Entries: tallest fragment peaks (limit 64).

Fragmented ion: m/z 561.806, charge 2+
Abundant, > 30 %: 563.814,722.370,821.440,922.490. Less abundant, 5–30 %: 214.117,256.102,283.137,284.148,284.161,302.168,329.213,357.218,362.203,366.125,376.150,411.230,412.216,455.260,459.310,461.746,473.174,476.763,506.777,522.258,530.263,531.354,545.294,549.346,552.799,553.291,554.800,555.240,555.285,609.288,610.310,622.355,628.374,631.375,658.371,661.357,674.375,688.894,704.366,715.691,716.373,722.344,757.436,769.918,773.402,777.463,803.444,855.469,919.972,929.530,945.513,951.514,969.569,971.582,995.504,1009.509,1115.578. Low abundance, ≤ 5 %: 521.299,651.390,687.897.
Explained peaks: y4 (522.258), y5 (609.288), y6 (722.370), y7 (821.440), y7^2+ (411.230), y8 (922.490), y8^2+ (461.746), y9 (1009.509), b3 (302.168), y3-H2O (357.218), y5-CH4SO (545.294), y6-CH4SO (658.371), y6-H2O (704.366), y7-H2O (803.444), b3-H2O (284.161), precursor-H2O^2+ (552.799), precursor-NH3^2+ (553.291), int. M(ox)ID (376.150)
Interpretation: LSTVISM(ox)IDK
Match probability: 0.99
Modifications: oxidation on M7
Chemical formula: C48H87N11O17S
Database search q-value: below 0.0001

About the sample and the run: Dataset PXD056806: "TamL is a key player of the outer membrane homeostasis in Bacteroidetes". Taxonomy: Flavobacterium johnsoniae. Sample conditions: medium: CYE medium. enzyme=trypsin. The experiment used timsTOF Pro as its mass spectrometer.